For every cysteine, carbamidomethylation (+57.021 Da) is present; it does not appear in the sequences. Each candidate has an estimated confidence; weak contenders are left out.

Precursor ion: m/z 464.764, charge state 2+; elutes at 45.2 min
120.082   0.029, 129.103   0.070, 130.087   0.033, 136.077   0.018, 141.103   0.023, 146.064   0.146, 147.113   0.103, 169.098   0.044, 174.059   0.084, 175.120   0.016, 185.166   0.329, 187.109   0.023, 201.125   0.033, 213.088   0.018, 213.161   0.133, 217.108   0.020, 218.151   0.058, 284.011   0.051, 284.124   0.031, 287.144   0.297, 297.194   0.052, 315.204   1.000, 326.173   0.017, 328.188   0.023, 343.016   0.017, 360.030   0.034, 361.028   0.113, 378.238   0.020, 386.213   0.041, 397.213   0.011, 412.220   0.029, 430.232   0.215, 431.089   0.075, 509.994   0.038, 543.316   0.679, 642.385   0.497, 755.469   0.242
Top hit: (+42.01)-MLVIDPAK, probability 99%
Calculated monoisotopic mass: 927.5099 Da
Intensity explained: 91%
Protein match: Mitogen-activated protein kinase 10 (MAPK10, P53779)
Position in protein: 339-346
Species: Homo sapiens
Neutral mass: 927.513 Da
Fragment ions: 129.103 [y(1)-H2O], 130.087 [y(1)-NH3], 141.103 [internal PA-CO], 146.064 [a(1)], 147.113 [y(1)], 169.098 [internal PA], 174.059 [b(1)], 185.166 [internal LV-CO], 201.125 [y(2)-NH3], 213.088 [internal DP], 213.161 [internal LV], 218.151 [y(2)], 284.124 [internal DPA], 287.144 [b(2)], 297.194 [y(3)-H2O], 315.204 [y(3)], 326.173 [internal IDP], 328.188 [internal VID], 378.238 [y(7) 2+], 386.213 [b(3)], 397.213 [internal IDPA], 412.220 [y(4)-H2O], 430.232 [y(4)], 543.316 [y(5)], 642.385 [y(6)], 755.469 [y(7)]

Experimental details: The sample derives from Homo sapiens. enzyme=trypsin. Fragmentation: HCD.